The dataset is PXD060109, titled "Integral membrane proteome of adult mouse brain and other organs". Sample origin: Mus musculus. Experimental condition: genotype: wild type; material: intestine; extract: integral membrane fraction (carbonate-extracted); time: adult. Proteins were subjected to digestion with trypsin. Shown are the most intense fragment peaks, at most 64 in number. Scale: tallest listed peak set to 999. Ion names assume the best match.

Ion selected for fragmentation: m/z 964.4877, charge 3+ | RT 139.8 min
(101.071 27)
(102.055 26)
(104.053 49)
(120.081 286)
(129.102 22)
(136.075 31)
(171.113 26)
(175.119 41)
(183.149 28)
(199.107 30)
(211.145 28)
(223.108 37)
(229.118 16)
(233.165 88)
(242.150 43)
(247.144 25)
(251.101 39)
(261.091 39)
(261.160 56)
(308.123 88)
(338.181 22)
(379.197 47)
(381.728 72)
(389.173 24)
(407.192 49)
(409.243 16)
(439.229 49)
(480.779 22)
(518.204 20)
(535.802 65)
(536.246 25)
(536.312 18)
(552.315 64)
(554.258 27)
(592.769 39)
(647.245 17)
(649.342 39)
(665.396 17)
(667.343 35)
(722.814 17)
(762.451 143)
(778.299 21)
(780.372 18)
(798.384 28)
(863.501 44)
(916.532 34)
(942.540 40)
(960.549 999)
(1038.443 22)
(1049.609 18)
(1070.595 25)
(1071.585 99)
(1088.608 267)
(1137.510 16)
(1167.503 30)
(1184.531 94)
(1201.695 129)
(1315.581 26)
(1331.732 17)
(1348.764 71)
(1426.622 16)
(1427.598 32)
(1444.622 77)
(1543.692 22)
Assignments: y1 (175.119), y2 (338.181), y3 (439.229), y4 (552.315), y5 (665.396), y6 (762.451), y6++ (381.728), y7 (863.501), y8 (960.549), y8++ (480.779), y9 (1088.608), y10 (1201.695), y11 (1348.764), b2 (251.101), b3 (308.123), b4 (407.192), b5 (554.258), b6 (667.343), b7 (798.384), b11 (1184.531), b12 (1315.581), b13 (1444.622), b14 (1543.692), y8-H2O (942.540), y9-H2O (1070.595), y9-NH3 (1071.585), y9-H2O++ (535.802), y11-NH3 (1331.732), b5-H2O (536.246), b7-H2O (780.372), b11-NH3 (1167.503), b13-H2O (1426.622), b13-NH3 (1427.598), a2 (223.108), a4 (379.197), PT-CO internal (171.113), PI-CO internal (183.149), PT internal (199.107), PI internal (211.145), EV internal (229.118), FL-CO internal (233.165), IQ internal (242.150), VF internal (247.144), ME internal (261.091), FL internal (261.160), PTPI internal (409.243), imm(Q) (101.071), imm(E) (102.055), imm(M) (104.053), imm(F) (120.081), imm(Y) (136.075)
Top hit: SYGVFLMNSNAMEVFIQPTPIITYR, very strong, 99%
Modified residues: none; Formula: C133H203N31O37S2; Monoisotopic mass: 2890.4398 Da; Bonds covered: 20 of 24; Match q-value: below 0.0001; Source protein: Sucrase-isomaltase, intestinal (Sis, F8VQM5); Protein's organism: Mus musculus; Measured neutral mass: 2890.441 Da; Residues whose order the peaks leave open: S1-Y2, N8-A11